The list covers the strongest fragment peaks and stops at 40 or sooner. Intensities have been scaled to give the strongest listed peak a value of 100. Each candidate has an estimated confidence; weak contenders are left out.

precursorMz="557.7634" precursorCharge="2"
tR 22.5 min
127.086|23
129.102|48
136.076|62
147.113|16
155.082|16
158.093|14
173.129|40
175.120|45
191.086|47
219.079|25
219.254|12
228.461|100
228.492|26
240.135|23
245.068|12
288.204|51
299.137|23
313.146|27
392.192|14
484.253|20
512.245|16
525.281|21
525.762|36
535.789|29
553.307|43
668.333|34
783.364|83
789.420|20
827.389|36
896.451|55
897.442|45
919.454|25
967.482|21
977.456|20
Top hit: M(ox)AIDDKYSR (99%)
Matched intensity: 46%
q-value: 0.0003
Source protein: U4/U6.U5 tri-snRNP-associated protein 1 (SART1, O43290)
Position in protein: 679-687
Protein's organism: Homo sapiens
Peak identities:
* 136.076 = Y immonium
* 155.082 = b2-CH4SO
* 158.093 = y1-NH3
* 175.120 = y1
* 191.086 = a2
* 219.079 = b2
* 392.192 = y6++
* 484.253 = y8++
* 525.762 = prec-CH4SO++
* 553.307 = y4
* 668.333 = y5
* 783.364 = y6
* 896.451 = y7
* 967.482 = y8

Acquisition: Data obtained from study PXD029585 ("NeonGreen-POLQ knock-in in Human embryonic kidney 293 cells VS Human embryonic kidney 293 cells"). Sample source (organism): Homo sapiens. Recorded for this sample: strain: HEK-293T; material: nuclear extract; extract: mNeonGreen-Trap immunoprecipitation. Enzymatic digestion was performed using trypsin. The peptide ions were fragmented by HCD; the mass spectrometer was Orbitrap Exploris 480.